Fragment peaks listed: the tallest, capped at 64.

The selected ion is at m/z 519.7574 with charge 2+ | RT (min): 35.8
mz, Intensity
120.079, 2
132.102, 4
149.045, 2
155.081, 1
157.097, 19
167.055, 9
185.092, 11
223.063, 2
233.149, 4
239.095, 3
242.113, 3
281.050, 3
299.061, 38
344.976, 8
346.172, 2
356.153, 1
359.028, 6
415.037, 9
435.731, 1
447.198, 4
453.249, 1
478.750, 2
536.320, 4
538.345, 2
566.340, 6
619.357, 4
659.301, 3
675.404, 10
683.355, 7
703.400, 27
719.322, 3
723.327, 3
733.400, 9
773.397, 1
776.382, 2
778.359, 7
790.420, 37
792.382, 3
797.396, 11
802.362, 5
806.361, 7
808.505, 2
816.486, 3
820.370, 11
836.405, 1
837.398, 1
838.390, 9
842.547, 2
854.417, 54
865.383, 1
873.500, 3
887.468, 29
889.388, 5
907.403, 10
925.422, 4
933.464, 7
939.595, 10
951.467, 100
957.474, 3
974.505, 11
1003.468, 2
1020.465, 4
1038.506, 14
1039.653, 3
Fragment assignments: 120.08 is imm F, 132.10 is y1, 155.08 is internal PG, 157.10 is a2, 185.09 is b2, 233.15 is y2, 242.11 is b3, 356.15 is b4, 536.32 is y4, 619.36 is y5-CH4SO, 683.36 is y5, 733.40 is y6-CH4SO, 790.42 is y7-CH4SO, 797.40 is y6, 806.36 is b7, 836.41 is y7-H2O, 837.40 is y7-NH3, 854.42 is y7, 887.47 is y8-CH4SO, 907.40 is b8, 933.46 is y8-H2O, 951.47 is y8, 1038.51 is parent
Call: SPGNM[+15.9949]RFTL
Confidence: very strong
Elemental formula: C44H71N13O14S
Intensity explained: 59%
Bond coverage: 7 of 8
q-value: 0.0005
From protein: DNA-directed RNA polymerase I subunit RPA49 (POLR1E, Q9GZS1)
Protein's organism: Homo sapiens
Neutral mass: 1037.500 Da
Apparently also in the isolation window: RPAQLHIGF (2+), giving 566.34 is b5, 703.40 is b6, 816.49 is b7, 873.50 is b8

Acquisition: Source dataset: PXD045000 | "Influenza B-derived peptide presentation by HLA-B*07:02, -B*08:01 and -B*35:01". Sample origin: Homo sapiens. Recorded for this sample: strain: C1R.B*07:02; material: B-lymphoblastoid cells; genotype: transfected with HLA-B*07:02; treatment: uninfected; extract: HLA class I peptides immunopurified with W6/32 antibody; fraction: pool 2. Sample preparation did not include digestion with a protease. Acquisition was done on Q Exactive.